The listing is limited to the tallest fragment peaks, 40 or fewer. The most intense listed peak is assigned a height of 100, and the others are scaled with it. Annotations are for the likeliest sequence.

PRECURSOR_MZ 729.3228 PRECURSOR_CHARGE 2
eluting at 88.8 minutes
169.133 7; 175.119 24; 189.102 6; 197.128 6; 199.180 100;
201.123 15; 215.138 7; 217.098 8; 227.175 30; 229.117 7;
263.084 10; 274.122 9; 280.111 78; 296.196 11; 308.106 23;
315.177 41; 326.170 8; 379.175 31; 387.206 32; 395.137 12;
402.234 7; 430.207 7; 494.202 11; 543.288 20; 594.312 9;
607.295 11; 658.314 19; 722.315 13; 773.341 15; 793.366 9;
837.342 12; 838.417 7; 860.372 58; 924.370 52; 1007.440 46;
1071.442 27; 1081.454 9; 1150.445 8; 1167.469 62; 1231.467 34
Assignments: y1 +R at 175.12; y3 +GM(+15.99) at 379.18; y4 +D at 494.20; y5 +L at 607.30; y6 +D at 722.32; y7 +D at 837.34; y8 +S at 924.37; y9 +F at 1071.44; y10 +C(+57.02) at 1231.47; b2 +LI at 227.18; b3 +C(+57.02) at 387.21; y3-CH4SO at 315.18; y4-CH4SO at 430.21; y5-CH4SO at 543.29; y6-CH4SO at 658.31; y7-CH4SO at 773.34; y8-CH4SO at 860.37; y9-CH4SO at 1007.44; y10-CH4SO at 1167.47; a2 at 199.18; internal DL-CO at 201.12; internal DL at 229.12; internal IC(+57.02) at 274.12; internal C(+57.02)F-CO at 280.11; internal C(+57.02)F at 308.11; internal C(+57.02)FS at 395.14
Potential peptides:
  LIC(+57.02)FSDDLDGM(+15.99)R (0.99)
Calculated mass: 1456.6327 Da; Mass error: -1.1 ppm; Cleavages seen: 9 of 11; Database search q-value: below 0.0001; Source protein: Lysine--tRNA ligase (lysS, Q5LW87); Location: 100-111

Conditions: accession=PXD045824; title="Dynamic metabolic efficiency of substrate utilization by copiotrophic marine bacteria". Organisms in this study: Alteromonas macleodii and Ruegeria pomeroyi DSS-3. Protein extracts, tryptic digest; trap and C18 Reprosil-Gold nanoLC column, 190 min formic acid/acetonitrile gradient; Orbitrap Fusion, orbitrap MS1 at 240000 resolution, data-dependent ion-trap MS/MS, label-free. Sample details: strain: DSS-3; material: cells; medium: acetate. Enzyme used for proteolysis: trypsin. Spectrometer: Orbitrap Fusion.